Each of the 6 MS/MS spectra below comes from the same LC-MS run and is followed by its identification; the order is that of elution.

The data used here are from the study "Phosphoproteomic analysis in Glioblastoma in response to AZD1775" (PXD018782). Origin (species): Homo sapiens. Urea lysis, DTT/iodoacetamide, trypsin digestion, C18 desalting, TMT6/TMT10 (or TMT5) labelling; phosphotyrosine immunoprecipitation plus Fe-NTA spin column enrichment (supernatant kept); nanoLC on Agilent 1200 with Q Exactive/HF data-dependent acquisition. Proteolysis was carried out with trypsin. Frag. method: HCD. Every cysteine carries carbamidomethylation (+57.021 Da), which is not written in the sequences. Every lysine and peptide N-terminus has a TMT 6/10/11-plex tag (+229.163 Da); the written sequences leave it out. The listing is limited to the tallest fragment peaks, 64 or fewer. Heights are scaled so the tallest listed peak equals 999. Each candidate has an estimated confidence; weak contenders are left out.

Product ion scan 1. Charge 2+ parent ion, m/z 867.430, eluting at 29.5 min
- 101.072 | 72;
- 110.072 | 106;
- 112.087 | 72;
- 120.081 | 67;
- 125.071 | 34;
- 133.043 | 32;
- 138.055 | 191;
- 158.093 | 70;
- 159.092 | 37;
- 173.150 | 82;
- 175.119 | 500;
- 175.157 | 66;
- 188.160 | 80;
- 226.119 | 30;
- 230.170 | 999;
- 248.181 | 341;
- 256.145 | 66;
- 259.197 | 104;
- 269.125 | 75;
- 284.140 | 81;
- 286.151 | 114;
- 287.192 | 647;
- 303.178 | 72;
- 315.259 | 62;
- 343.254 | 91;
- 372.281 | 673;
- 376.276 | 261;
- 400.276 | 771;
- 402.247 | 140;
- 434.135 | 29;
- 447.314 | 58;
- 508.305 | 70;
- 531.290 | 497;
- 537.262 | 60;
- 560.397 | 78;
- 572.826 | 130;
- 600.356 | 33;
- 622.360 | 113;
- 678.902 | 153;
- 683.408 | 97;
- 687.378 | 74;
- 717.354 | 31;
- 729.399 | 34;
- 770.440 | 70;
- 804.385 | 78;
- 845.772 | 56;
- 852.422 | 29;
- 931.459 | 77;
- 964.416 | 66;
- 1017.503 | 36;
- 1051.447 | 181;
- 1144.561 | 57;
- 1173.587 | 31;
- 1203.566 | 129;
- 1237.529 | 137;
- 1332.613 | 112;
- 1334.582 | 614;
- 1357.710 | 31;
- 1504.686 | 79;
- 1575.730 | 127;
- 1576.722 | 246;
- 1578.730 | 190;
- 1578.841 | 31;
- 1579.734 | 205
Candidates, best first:
* GLPWSCSADEVQR (confidence 0.99)
Fragment matches:
* 230.170 = cleaved tag
* 400.276 = b(2)
* 372.281 = a(2)
* 287.192 = b(1)
* 1334.582 = y(11)
* 175.119 = y(1)
* 531.290 = y(4)
* 1051.447 = y(9)
* 402.247 = y(3)
* 1237.529 = y(10)
* 1203.566 = b(9)
* 286.151 = y(2)-NH3
* 1332.613 = b(10)
* 259.197 = a(1)
* 683.408 = b(4)
* 284.140 = int(PW)
* 804.385 = y(7)
* 112.087 = R-NH3 immonium
* 303.178 = y(2)
* 101.072 = Q immonium
* 158.093 = y(1)-NH3
* 770.440 = b(5)
* 256.145 = int(PW-CO)
* 964.416 = y(8)
* 159.092 = W immonium
* 1017.503 = b(7)
* 133.043 = C(cam) immonium
* 717.354 = y(6)
* 434.135 = int(CSAD)

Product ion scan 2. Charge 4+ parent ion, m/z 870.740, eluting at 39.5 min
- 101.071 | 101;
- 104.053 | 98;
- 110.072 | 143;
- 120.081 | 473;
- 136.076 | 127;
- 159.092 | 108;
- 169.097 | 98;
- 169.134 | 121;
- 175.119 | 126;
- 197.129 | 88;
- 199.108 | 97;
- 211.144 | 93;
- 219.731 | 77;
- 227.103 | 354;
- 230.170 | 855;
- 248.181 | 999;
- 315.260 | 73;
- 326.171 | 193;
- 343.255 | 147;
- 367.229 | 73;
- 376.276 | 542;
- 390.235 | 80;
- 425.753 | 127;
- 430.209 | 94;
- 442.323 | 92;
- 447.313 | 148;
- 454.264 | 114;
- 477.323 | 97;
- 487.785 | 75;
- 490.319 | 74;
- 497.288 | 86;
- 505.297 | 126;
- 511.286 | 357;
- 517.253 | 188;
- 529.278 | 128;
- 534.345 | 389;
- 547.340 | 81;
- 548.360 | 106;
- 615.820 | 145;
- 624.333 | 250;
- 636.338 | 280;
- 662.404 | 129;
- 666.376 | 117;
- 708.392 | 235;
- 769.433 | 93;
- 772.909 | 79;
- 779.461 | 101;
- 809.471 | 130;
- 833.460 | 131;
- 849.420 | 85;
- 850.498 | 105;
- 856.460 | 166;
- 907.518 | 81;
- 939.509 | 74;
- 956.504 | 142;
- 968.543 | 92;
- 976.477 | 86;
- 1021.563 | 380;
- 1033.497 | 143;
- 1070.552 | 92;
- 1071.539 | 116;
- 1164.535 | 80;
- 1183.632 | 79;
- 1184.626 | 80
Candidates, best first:
* HIADLAGNPDLILPVPAFNVINGGSHAGNK (confidence 0.90)
Fragment matches:
* 230.170 = cleaved tag
* 376.276 = y(1)
* 120.081 = F immonium
* 1021.563 = b(8)
* 511.286 = b(8)++
* 326.171 = int(PDL)
* 856.460 = y(15)++
* 110.072 = H immonium
* 956.504 = y(8)
* 529.278 = int(PAFNV)
* 425.753 = b(6)++
* 666.376 = b(4)
* 454.264 = b(7)++
* 850.498 = b(6)
* 779.461 = b(5)
* 430.209 = int(PAFN)
* 1070.552 = y(9)
* 547.340 = y(3)
* 907.518 = b(7)
* 1184.626 = y(10) isotope
* 390.235 = b(5)++
* 1183.632 = y(10)
* 490.319 = y(2)
* 367.229 = b(1)

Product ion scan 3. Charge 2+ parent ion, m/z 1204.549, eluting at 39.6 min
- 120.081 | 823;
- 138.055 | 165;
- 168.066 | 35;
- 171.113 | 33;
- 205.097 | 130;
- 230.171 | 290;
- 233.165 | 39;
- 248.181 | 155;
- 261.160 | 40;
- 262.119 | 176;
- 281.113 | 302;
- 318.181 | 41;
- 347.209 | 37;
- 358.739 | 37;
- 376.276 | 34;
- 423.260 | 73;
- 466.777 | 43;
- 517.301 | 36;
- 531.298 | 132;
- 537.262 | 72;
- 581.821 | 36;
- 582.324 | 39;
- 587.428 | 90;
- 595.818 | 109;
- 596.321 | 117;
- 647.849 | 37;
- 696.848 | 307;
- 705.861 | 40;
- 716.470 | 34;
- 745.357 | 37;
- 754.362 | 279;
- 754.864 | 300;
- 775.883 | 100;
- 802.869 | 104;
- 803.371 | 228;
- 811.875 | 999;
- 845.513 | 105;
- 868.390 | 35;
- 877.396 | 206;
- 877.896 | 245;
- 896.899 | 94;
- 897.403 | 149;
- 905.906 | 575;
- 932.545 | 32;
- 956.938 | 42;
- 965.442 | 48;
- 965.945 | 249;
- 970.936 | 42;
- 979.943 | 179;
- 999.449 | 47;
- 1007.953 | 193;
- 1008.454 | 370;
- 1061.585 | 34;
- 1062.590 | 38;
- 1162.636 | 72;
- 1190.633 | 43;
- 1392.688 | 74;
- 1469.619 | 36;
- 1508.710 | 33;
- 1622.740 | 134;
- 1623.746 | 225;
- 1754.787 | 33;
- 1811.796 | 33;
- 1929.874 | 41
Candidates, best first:
* KEESEESDDDMGFGLFD (confidence 0.99)
Fragment matches:
* 811.875 = b(10)++
* 120.081 = F immonium
* 905.906 = b(12)++
* 1008.454 = b(14)++ isotope
* 696.848 = b(8)++
* 281.113 = y(2)
* 754.864 = b(9)++ isotope
* 230.171 = cleaved tag
* 754.362 = b(9)++
* 877.896 = b(11)++ isotope
* 1623.746 = b(10) isotope
* 877.396 = b(11)++
* 1007.953 = b(14)++
* 262.119 = int(GFG)
* 897.403 = b(12)-H2O++ isotope
* 1622.740 = b(10)
* 205.097 = int(GF)
* 845.513 = b(3)
* 802.869 = b(10)-H2O++
* 896.899 = b(12)-H2O++
* 587.428 = b(1)
* 1392.688 = b(8)
* 1162.636 = a(6)
* 1190.633 = b(6)
* 970.936 = b(13)-NH3++
* 318.181 = int(FGL)
* 261.160 = int(LF)
* 233.165 = int(LF-CO)
* 1062.590 = b(5) isotope
* 745.357 = b(9)-H2O++
* 868.390 = b(11)-H2O++
* 1061.585 = b(5)
* 716.470 = b(2)
* 171.113 = int(GL)
* 932.545 = b(4)

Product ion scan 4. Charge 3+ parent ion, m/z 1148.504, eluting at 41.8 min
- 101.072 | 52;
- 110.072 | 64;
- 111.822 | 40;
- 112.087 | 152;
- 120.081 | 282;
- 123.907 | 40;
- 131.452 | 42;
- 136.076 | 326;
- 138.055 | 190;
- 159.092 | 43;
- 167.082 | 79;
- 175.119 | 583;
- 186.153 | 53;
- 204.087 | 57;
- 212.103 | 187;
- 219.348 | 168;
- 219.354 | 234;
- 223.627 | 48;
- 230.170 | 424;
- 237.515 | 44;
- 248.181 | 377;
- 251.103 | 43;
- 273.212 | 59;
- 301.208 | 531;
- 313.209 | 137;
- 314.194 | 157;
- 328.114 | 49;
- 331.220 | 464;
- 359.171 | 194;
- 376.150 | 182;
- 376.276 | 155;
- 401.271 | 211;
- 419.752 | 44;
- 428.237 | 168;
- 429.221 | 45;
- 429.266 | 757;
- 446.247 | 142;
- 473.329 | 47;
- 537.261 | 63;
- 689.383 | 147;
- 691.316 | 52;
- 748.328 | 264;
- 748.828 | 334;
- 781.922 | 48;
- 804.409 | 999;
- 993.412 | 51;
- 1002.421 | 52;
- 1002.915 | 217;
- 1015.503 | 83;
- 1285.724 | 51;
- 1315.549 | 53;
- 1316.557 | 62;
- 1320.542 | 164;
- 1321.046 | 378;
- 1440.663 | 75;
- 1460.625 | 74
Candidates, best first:
* AQPYDPNFYDETYDYGGFTMMFDDRR (confidence 0.90)
Fragment matches:
* 804.409 = b(5)
* 429.266 = b(2)
* 175.119 = y(1)
* 301.208 = b(1)
* 331.220 = y(2)
* 230.170 = cleaved tag
* 1321.046 = y(21)++ isotope
* 748.828 = y(12)++ isotope
* 136.076 = Y immonium
* 120.081 = F immonium
* 748.328 = y(12)++
* 401.271 = a(2)
* 359.171 = int(PNF)
* 212.103 = int(PN)
* 376.150 = int(PYD)
* 428.237 = y(3)-H2O
* 1320.542 = y(21)++
* 314.194 = y(2)-NH3
* 112.087 = R-NH3 immonium
* 689.383 = b(4)
* 446.247 = y(3)
* 313.209 = y(2)-H2O
* 1015.503 = b(7)
* 1440.663 = b(10)
* 1316.557 = y(11)-NH3 isotope
* 273.212 = a(1)
* 1315.549 = y(11)-NH3
* 101.072 = Q immonium
* 1002.421 = y(16)++
* 691.316 = y(5)-NH3
* 993.412 = y(16)-H2O++
* 223.627 = y(3)++
* 429.221 = y(3)-NH3

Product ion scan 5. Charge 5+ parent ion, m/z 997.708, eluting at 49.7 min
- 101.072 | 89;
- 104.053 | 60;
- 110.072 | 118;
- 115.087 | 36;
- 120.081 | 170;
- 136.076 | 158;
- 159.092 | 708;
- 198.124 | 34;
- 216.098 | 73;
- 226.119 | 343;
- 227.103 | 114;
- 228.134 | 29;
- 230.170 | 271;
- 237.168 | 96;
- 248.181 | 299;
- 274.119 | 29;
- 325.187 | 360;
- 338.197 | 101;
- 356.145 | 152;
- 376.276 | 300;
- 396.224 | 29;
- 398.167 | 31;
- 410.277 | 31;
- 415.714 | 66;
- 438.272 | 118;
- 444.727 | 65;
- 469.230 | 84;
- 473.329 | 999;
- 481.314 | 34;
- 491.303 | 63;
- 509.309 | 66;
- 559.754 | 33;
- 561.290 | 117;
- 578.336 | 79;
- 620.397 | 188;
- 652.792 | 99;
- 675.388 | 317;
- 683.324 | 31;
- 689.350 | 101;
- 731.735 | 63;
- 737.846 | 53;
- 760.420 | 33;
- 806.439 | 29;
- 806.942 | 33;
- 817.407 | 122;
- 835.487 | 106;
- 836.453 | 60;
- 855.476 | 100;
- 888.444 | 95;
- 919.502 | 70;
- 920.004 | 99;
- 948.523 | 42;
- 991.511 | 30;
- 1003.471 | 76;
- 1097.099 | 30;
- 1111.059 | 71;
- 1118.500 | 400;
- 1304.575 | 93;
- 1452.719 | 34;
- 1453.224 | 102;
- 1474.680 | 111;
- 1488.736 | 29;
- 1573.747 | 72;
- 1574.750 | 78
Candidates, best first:
* EAMQQADDWLGVPQVIAPEEIVDPNVDEHSVMTYLSQFPK (confidence 0.90)
Fragment matches:
* 473.329 = y(2)
* 159.092 = W immonium
* 1118.500 = b(8)
* 325.187 = int(VPQ)
* 226.119 = int(PQ)
* 376.276 = y(1)
* 230.170 = cleaved tag
* 620.397 = y(3)
* 120.081 = F immonium
* 136.076 = Y immonium
* 356.145 = int(PEE)
* 817.407 = b(5)
* 110.072 = H immonium
* 438.272 = int(PQVI)
* 561.290 = b(3)
* 227.103 = int(PE)
* 1474.680 = b(11)
* 835.487 = y(5)
* 689.350 = b(4)
* 237.168 = y(2)++
* 888.444 = b(6)
* 1304.575 = b(9)
* 101.072 = Q immonium
* 469.230 = int(PEEI)
* 1574.750 = b(12) isotope
* 1003.471 = b(7)
* 216.098 = int(SQ)
* 1573.747 = b(12)
* 1111.059 = y(17)++
* 509.309 = int(PQVIA)
* 104.053 = M immonium
* 198.124 = int(PQ-CO)
* 683.324 = int(PEEIVD)
* 228.134 = int(QV)

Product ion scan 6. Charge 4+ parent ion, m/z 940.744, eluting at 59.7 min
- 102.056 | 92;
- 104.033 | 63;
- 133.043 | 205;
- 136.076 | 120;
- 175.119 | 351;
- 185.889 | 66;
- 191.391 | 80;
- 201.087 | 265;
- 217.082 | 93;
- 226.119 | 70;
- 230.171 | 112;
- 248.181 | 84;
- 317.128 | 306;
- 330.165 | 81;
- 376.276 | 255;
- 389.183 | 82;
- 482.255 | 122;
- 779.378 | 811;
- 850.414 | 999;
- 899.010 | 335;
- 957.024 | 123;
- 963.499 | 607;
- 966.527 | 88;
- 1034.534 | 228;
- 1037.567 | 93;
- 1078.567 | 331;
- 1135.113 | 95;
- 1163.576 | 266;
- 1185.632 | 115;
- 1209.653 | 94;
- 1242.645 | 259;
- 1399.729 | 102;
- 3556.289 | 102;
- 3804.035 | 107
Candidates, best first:
* TAFDDAIAELDTLNEDSYKDSTLIMQLLR (confidence 0.90)
Fragment matches:
* 850.414 = b(6)
* 779.378 = b(5)
* 963.499 = b(7)
* 175.119 = y(1)
* 899.010 = y(13)++
* 1163.576 = b(9)
* 201.087 = int(AE)
* 1242.645 = y(19)++
* 1034.534 = b(8)
* 136.076 = Y immonium
* 230.171 = cleaved tag
* 217.082 = int(DT)
* 102.056 = E immonium
* 330.165 = int(LDT)